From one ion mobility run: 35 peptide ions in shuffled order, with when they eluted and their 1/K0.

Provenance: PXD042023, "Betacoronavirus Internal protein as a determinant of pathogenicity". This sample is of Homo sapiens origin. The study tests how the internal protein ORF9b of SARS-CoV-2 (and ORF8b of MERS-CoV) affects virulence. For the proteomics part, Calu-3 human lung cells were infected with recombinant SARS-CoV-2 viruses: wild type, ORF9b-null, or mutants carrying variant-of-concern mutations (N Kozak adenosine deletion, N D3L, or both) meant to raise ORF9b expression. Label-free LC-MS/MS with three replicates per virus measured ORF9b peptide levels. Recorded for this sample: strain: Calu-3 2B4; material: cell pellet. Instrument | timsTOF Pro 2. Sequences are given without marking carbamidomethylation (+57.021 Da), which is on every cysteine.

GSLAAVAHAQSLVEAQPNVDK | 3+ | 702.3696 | 34.4 min | 0.981
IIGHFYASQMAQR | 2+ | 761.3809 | 25.6 min | 1.028
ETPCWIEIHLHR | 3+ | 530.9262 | 33.8 min | 0.774
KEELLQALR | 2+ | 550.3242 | 25.9 min | 0.864
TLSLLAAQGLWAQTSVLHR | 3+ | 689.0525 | 48.1 min | 0.961
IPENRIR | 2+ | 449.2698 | 22.5 min | 0.800
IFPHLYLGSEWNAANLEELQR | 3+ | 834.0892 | 47.8 min | 0.991
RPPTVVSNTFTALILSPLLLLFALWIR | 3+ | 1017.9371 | 58.6 min | 1.101
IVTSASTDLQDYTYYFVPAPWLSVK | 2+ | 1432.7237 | 55.2 min | 1.394
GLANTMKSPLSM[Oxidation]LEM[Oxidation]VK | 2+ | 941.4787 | 46.1 min | 1.161
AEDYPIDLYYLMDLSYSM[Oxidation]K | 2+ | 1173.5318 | 54.2 min | 1.267
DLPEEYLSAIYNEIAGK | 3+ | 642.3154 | 56.5 min | 0.898
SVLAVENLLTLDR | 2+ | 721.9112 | 49.1 min | 1.013
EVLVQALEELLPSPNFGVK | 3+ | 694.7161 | 57.2 min | 0.941
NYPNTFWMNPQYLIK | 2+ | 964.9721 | 49.5 min | 1.169
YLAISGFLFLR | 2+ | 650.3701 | 53.3 min | 0.967
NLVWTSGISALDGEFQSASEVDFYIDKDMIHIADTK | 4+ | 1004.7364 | 55.2 min | 1.141
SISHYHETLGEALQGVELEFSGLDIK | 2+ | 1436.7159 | 50.2 min | 1.416
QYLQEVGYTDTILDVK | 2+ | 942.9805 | 43.9 min | 1.163
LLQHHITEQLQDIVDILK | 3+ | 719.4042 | 46.9 min | 0.974
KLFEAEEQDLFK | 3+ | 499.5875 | 36.7 min | 0.792
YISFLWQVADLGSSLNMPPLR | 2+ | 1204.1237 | 57.5 min | 1.297
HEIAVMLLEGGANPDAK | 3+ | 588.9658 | 37.7 min | 0.915
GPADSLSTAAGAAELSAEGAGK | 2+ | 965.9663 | 37.2 min | 1.151
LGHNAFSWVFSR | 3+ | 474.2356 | 40.6 min | 0.772
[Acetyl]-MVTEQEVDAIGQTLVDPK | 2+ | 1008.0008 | 54.0 min | 1.311
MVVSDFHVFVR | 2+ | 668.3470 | 38.8 min | 0.989
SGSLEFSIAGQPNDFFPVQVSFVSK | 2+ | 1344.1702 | 53.4 min | 1.372
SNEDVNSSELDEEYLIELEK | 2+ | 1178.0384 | 44.7 min | 1.271
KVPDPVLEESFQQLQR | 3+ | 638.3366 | 39.0 min | 0.849
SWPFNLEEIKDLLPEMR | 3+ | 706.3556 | 54.9 min | 0.941
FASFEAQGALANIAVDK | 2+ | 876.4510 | 42.7 min | 1.097
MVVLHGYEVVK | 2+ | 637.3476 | 50.4 min | 0.962
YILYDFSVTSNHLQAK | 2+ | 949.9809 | 39.8 min | 1.203
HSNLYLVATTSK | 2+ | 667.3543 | 22.2 min | 0.953